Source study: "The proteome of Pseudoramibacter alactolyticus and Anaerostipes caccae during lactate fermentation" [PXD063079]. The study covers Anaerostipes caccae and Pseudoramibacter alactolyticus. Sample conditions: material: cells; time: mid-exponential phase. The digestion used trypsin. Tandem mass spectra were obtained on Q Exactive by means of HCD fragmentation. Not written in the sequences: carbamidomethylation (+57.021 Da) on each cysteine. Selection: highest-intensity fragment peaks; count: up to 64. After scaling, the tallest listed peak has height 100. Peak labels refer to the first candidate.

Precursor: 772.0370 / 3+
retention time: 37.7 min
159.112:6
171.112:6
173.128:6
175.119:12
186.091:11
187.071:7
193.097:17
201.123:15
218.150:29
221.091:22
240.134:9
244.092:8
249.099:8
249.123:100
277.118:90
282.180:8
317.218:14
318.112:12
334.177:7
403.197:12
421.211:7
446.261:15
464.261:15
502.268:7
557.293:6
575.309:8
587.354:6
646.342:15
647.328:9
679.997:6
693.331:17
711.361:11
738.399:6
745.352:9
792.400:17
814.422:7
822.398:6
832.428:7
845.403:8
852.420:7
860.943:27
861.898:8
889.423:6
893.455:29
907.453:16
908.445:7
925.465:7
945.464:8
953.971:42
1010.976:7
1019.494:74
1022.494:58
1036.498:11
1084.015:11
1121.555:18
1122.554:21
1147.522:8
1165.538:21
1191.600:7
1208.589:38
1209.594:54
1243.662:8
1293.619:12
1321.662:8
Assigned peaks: y2+ +AK 218.150; y3+ +V 317.218; y3++ 159.112; y4+ +E 446.261; y5+ +E 575.309; y6+ +A 646.342; y8+ +NF 907.453; y9+ +E 1036.498; y10+ +E 1165.538; y11+ +K 1293.619; y11++ 647.328; y12++ +K 711.361; y14++ +LE 832.428; y15++ +G 860.943; y16++ +E 925.465; y17++ +G 953.971; y18++ +M 1019.494; y18+++ 679.997; y19++ +E 1084.015; b2+ +FE 277.118; y2-NH3+ 201.123; y5-H2O+ 557.293; y10-H2O+ 1147.522; y15-NH3++ 852.420; y17-NH3++ 945.464; y18-NH3++ 1010.976; b15-NH3++ 861.898; a2+ 249.123; internal-GL 171.112; internal-GE 187.071; internal-EN 244.092; internal-EMG 318.112
Putative IDs:
- FEMGEGLEKKEENFAEEVAK | very high
Mods: none
Calculated monoisotopic mass: 2313.0835 Da
Protein: Elongation factor Ts (tsf, E6MFE2)
Position in protein: 193-212
Order taken from the database: L7-E8, N13-F14, A19-K20
Probable second peptide in the scan: GYISVETVNDAAFR/2 at m/z 771.39, with y1+ 175.119; b2+ 221.091; b3+ 334.177; b4+ 421.211; y4+ 464.261; y6+ 693.331; y7+ 792.400; y9+ 1022.494; y10+ 1121.555; y11+ 1208.589